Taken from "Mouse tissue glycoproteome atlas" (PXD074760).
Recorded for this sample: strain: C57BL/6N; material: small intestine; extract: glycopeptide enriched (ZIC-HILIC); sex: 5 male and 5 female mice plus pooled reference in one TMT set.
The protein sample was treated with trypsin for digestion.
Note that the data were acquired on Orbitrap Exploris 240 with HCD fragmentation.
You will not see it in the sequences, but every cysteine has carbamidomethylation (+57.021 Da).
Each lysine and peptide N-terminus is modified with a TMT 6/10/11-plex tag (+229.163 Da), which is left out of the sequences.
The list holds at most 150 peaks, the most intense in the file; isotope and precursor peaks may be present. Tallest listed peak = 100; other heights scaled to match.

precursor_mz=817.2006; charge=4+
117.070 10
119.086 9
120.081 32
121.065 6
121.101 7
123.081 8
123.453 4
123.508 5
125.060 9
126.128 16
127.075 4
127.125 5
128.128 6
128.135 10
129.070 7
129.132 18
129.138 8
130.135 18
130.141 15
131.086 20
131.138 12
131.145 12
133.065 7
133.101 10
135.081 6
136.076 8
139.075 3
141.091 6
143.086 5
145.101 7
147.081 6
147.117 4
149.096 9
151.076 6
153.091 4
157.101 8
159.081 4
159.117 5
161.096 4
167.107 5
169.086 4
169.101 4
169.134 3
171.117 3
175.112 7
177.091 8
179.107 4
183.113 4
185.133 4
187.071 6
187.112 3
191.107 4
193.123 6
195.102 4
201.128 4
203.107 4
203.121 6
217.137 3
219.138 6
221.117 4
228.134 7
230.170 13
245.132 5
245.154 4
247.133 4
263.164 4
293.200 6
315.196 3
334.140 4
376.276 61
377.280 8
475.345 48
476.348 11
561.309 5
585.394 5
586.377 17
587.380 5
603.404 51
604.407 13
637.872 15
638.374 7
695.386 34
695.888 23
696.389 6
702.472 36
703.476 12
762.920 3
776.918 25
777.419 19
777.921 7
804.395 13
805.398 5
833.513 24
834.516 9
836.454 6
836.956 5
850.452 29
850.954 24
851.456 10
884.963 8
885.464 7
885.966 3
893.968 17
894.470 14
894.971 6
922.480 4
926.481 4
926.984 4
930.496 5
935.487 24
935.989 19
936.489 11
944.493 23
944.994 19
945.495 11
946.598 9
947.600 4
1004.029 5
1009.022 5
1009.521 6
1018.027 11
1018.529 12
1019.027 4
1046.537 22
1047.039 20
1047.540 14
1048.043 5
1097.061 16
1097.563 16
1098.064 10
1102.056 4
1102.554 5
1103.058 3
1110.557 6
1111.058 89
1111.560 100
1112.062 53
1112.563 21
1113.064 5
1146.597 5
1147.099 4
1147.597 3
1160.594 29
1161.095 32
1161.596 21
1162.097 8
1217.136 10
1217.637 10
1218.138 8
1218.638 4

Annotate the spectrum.
ion	m/z
F immonium	120.08
tag reporter	126.13
tag reporter	127.13
tag reporter	128.13
tag reporter	128.14
tag reporter	129.13
tag reporter	129.14
tag reporter	130.14
tag reporter	130.14
tag reporter	131.14
tag reporter	131.15
Y immonium	136.08
int. GE	187.07
int. LM-CO	217.14
int. VQ	228.13
intact tag	230.17
int. LM	245.13
int. FGE	334.14
y1	376.28
y1 13C	377.28
y2	475.35
y2 13C	476.35
b3	561.31
y3-H2O	585.39
y3-NH3	586.38
y3-NH3 13C	587.38
y3	603.40
y3 13C	604.41
b7²⁺	637.87
b7²⁺ 13C	638.37
b8²⁺	695.39
b8²⁺ 13C	695.89
b8²⁺ 13C2	696.39
y4	702.47
y4 13C	703.48
b9²⁺	776.92
b9²⁺ 13C	777.42
b9²⁺ 13C2	777.92
b5	804.40
b5 13C	805.40
y5	833.51
y5 13C	834.52
b10²⁺	850.45
b10²⁺ 13C	850.95
b10²⁺ 13C2	851.46
b11-H2O²⁺	884.96
b11-H2O²⁺ 13C	885.46
b11-H2O²⁺ 13C2	885.97
b11²⁺	893.97
b11²⁺ 13C	894.47
b11²⁺ 13C2	894.97
y14-NH3²⁺	930.50
b12-H2O²⁺	935.49
b12-H2O²⁺ 13C	935.99
b12-H2O²⁺ 13C2	936.49
b12²⁺	944.49
b12²⁺ 13C	944.99
b12²⁺ 13C2	945.50
y6	946.60
y6 13C	947.60
b13-H2O²⁺	1009.02
b13-H2O²⁺ 13C	1009.52
b13²⁺	1018.03
b13²⁺ 13C	1018.53
b13²⁺ 13C2	1019.03
b14²⁺	1046.54
b14²⁺ 13C	1047.04
b14²⁺ 13C2	1047.54
b14²⁺ 13C3	1048.04
b15-H2O²⁺	1102.06
b15-H2O²⁺ 13C	1102.55
b15-H2O²⁺ 13C2	1103.06
b15²⁺	1111.06
b15²⁺ 13C	1111.56
b15²⁺ 13C2	1112.06
b15²⁺ 13C3	1112.56
b16²⁺	1160.59
b16²⁺ 13C	1161.10
b16²⁺ 13C2	1161.60
b16²⁺ 13C3	1162.10
b17²⁺	1217.14
b17²⁺ 13C	1217.64
b17²⁺ 13C2	1218.14
b17²⁺ 13C3	1218.64

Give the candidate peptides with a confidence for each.
  TTEQDLKDYFSTFGEVLMVQVK - 99%

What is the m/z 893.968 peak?
Ion b11²⁺ is the peak at m/z 893.968: the first 11 residues (TTEQDLKDYFS), charge 2+.